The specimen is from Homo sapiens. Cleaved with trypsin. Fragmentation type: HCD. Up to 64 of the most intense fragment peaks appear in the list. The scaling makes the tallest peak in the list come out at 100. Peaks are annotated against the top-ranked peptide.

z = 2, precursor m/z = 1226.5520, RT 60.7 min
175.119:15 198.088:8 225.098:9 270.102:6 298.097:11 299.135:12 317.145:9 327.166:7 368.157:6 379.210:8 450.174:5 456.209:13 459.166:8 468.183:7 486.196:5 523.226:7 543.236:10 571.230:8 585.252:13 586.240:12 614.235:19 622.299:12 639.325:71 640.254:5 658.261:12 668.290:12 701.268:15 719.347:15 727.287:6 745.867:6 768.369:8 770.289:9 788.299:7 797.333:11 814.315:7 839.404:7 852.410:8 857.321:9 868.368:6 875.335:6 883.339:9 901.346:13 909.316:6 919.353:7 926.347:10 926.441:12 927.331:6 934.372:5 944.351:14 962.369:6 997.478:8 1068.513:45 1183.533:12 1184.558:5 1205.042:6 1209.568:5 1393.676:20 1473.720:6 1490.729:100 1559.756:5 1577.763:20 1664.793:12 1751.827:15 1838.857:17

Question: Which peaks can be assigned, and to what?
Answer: 175.119 is y1, 198.088 is b2-18, 225.098 is HS internal, 270.102 is C[Carbamidomethyl]H-28 internal, 298.097 is C[Carbamidomethyl]H internal, 299.135 is b3-18, 317.145 is b3, 379.210 is y3, 459.166 is b4-18, 586.240 is a5, 614.235 is b5, 622.299 is y5-17, 639.325 is y5, 701.268 is b6, 745.867 is y14^2, 768.369 is y6, 770.289 is b7-18, 788.299 is b7, 839.404 is y7, 857.321 is b8-18, 875.335 is b8, 926.441 is y8, 934.372 is a9, 944.351 is b9-18, 962.369 is b9, 997.478 is y9, 1068.513 is y10, 1183.533 is y11, 1393.676 is y13, 1490.729 is y14, 1559.756 is y15-18, 1577.763 is y15, 1664.793 is y16, 1751.827 is y17, 1838.857 is y18

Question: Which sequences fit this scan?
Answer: [Carbamyl]-TATC[Carbamidomethyl]HSSSSPPIDAASAEPYGFR
Posterior probability: 0.99
Next best: none in contention

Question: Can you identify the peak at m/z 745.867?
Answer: m/z 745.867 = y14^2; the last 14 residues (PPIDAASAEPYGFR), charge 2+.

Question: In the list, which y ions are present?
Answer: y1, y3, y5, y6, y7, y8, y9, y10, y11, y13, y14, y15, y16, y17 and y18.

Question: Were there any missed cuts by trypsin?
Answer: There are none.